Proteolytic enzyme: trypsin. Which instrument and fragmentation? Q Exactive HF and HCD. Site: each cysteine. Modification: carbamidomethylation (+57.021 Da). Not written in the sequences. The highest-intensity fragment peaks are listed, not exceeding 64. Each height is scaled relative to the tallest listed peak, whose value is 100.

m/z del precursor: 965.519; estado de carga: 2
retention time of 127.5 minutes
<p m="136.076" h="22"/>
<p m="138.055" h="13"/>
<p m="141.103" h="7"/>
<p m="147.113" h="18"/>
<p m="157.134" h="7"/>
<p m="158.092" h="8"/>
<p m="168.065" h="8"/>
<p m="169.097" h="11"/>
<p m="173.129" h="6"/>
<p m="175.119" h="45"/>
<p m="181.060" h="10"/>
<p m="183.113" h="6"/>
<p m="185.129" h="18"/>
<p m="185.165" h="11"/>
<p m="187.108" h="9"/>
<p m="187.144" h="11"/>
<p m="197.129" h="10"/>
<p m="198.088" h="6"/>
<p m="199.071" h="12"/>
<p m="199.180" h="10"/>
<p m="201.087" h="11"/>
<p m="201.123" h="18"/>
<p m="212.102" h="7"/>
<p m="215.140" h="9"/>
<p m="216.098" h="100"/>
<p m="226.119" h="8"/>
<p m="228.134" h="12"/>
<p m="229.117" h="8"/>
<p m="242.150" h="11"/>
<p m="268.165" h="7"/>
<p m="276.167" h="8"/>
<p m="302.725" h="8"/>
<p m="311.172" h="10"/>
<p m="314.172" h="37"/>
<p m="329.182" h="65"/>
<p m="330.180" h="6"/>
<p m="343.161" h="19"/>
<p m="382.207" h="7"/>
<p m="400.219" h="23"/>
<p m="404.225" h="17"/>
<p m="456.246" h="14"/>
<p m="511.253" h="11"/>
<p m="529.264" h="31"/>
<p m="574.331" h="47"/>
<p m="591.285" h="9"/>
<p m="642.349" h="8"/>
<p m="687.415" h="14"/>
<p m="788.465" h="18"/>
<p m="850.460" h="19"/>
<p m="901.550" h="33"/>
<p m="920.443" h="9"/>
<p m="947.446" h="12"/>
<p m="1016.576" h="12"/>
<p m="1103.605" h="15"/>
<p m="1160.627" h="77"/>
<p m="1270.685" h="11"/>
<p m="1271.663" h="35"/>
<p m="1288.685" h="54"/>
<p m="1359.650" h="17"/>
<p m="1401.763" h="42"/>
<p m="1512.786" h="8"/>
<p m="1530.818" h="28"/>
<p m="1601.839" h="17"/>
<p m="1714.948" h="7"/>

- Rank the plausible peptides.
  1. SQLAEIQGSDLTIGIQTR, 99%

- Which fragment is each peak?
  216.098 b2; 1160.627 y11; 329.182 b3; 1288.685 y12; 574.331 y5; 175.119 y1; 1401.763 y13; 314.172 internal LAE; 1271.663 y12-NH3; 901.550 y8; 529.264 b5; 1530.818 y14; 400.219 b4; 201.123 internal DL-CO; 185.129 internal LA; 788.465 y7; 404.225 y3; 1601.839 y15; 1103.605 y10; 687.415 y6; 1016.576 y9; 199.071 b2-NH3; 242.150 internal QL; 1270.685 y12-H2O; 201.087 internal AE; 187.144 internal LT-CO; 511.253 b5-H2O; 197.129 internal LT-H2O; 311.172 b3-H2O; 215.140 internal LT; 276.167 y2; 158.092 y1-NH3; 229.117 internal DL; 642.349 b6; 157.134 internal LA-CO; 382.207 b4-H2O; 1714.948 y16; 198.088 b2-H2O

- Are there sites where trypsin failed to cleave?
  No missed cleavages.

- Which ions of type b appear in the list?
  b2, b3, b4, b5 and b6.